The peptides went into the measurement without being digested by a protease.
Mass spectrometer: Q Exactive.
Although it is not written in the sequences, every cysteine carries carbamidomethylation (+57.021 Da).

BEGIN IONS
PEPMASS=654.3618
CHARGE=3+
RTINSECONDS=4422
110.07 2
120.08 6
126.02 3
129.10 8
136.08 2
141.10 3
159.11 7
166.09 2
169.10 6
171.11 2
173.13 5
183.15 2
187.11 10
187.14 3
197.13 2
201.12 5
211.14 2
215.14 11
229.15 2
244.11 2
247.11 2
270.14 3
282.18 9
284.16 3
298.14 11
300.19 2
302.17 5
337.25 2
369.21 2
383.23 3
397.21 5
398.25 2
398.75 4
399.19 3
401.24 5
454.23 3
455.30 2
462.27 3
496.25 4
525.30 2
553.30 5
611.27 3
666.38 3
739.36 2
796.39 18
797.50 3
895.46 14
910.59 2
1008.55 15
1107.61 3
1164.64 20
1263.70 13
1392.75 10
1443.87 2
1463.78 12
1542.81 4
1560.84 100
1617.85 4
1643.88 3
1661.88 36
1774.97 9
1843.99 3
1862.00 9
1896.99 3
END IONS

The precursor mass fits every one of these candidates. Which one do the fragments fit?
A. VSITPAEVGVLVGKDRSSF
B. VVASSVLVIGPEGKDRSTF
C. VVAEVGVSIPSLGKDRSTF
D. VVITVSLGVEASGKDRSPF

VSITPAEVGVLVGKDRSSF, candidate A.

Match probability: 0.99
Annotation: F immonium 120.08, a2 159.11, y1 166.09, b2-H2O 169.10, internal SI-CO 173.13, b2 187.11, internal IT-CO 187.14, internal IT-H2O 197.13, internal SI 201.12, internal IT 215.14, internal TPA 270.14, b3-H2O 282.18, internal SIT-H2O 284.16, internal PAE 298.14, b3 300.19, internal SIT 302.17, b4-H2O 383.23, internal PAEV 397.21, internal TPAE 399.19, b4 401.24, internal PAEVG 454.23, y4 496.25, internal PAEVGV 553.30, y6 739.36, y7 796.39, y8 895.46, y9 1008.55, y10 1107.61, y11 1164.64, y12 1263.70, y13 1392.75, y14 1463.78, y15-H2O 1542.81, y15 1560.84, y16-H2O 1643.88, y16 1661.88, y17 1774.97, y18-H2O 1843.99, y18 1862.00